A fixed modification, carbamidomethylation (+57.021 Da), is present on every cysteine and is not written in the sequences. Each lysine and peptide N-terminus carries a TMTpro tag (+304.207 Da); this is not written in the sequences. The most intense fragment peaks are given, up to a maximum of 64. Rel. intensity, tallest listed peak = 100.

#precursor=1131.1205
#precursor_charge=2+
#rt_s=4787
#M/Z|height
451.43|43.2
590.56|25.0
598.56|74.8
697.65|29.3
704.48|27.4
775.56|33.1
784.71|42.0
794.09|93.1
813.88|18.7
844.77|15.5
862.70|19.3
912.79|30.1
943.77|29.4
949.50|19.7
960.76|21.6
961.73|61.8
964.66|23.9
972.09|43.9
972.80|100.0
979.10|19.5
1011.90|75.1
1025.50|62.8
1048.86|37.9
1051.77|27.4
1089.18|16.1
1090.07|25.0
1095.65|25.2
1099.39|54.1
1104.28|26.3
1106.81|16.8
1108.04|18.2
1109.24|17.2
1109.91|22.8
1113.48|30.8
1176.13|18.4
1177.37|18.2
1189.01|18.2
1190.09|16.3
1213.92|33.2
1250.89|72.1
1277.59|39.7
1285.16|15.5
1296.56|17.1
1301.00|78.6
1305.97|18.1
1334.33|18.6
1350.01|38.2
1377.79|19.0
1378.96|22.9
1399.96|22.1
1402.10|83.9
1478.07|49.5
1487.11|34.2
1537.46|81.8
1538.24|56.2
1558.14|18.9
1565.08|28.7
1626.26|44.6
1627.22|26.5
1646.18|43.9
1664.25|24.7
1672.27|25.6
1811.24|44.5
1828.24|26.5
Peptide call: EGVNASVSSDVQSVFK
Confidence in the match: 99%
Close rivals: none close
PTMs: only the fixed ones | Monoisotopic mass: 2260.2196 Da | Precursor mass error: +3.0 ppm | Intensity explained: 45% | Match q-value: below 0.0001 | Source protein: Splicing factor Cactin (CACTIN, Q8WUQ7) | Position in protein: 392-407 | Protein's organism: Homo sapiens | Neutral mass: 2260.226 Da | Order not shown by the fragments: G2-V3, S9-D10
Peak annotations: 451.43 is y1, 598.56 is y2, 697.65 is y3, 784.71 is y4, 912.79 is y5, 1011.90 is y6, 1213.92 is y8, 1301.00 is y9, 1399.96 is y10, 1487.11 is y11, 1558.14 is y12, 1672.27 is y13, 1828.24 is y15, 590.56 is b3, 775.56 is b5, 862.70 is b6, 961.73 is b7, 1048.86 is b8, 1250.89 is b10, 1350.01 is b11, 1478.07 is b12, 1565.08 is b13, 1664.25 is b14, 1811.24 is b15, 1109.91 is y7-NH3, 844.77 is b6-H2O, 943.77 is b7-H2O

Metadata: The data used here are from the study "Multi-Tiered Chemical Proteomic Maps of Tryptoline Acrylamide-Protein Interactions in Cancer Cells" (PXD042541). The sample was taken from Homo sapiens. Human cancer cells treated with alkynylated stereoprobes; labelled proteins enriched and analysed by multiplexed chemoproteomic LC-MS/MS on Orbitrap Fusion/Eclipse. Experimental condition: strain: Ramos; material: cells. Enzyme used for proteolysis: trypsin. Fragmentation by CID. The fragment scans are low resolution (about ±0.5 m/z).